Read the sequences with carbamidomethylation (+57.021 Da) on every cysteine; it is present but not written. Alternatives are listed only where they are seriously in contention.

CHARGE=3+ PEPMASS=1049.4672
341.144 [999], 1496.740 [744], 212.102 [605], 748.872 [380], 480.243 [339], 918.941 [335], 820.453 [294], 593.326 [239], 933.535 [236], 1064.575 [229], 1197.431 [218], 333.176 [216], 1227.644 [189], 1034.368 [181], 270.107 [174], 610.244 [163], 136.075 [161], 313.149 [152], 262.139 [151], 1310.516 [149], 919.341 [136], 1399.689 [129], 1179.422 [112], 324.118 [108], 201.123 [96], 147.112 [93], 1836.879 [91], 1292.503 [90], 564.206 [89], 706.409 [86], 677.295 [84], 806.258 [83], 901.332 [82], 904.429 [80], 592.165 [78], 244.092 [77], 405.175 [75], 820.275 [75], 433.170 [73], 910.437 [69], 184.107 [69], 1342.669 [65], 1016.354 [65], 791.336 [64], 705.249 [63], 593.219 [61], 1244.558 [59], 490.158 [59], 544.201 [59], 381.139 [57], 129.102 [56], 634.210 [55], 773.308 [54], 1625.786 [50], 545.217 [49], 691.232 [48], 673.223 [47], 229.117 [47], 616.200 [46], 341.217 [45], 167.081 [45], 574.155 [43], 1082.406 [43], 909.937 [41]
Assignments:
y1-H2O	129.10
imm Y	136.08
y1	147.11
internal PN-CO	184.11
a2	201.12
internal PN	212.10
b2	229.12
internal NE	244.09
y2	262.14
internal PGD	270.11
y3	333.18
internal PNE	341.14
internal INI	341.22
internal PGDY	433.17
y4	480.24
internal CDVD	490.16
b6	545.22
internal PGDYM	564.21
y5	593.33
internal PNEPGD	610.24
internal PGDYMI	677.30
b7	705.25
y6	706.41
y13(2+)	748.87
b8	820.28
y7	820.45
b9-H2O	901.33
y16-H2O(2+)	909.94
y16-NH3(2+)	910.44
y16(2+)	918.94
b9	919.34
y8	933.54
b10-H2O	1016.35
b10	1034.37
y9	1064.58
b11-H2O	1179.42
b11	1197.43
y10	1227.64
b12-H2O	1292.50
b12	1310.52
y11	1342.67
y12	1399.69
y13	1496.74
y14	1625.79
y16	1836.88
Hits: {"DLGDGSCDVDYIPNEPGDYMINILFADK": "secure"}
Molecular formula: C137H204N32O49S2; Explained intensity: 86%; Backbone bonds with an ion: 22 of 27; Measured neutral mass: 3145.380 Da

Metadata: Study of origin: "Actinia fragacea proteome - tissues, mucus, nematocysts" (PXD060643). Origin (species): Actinia fragacea. Recorded for this sample: material: nematocysts; extract: SDT buffer protein extract, trypsin digest. The digesting enzyme was trypsin. Instrument | Q Exactive HF.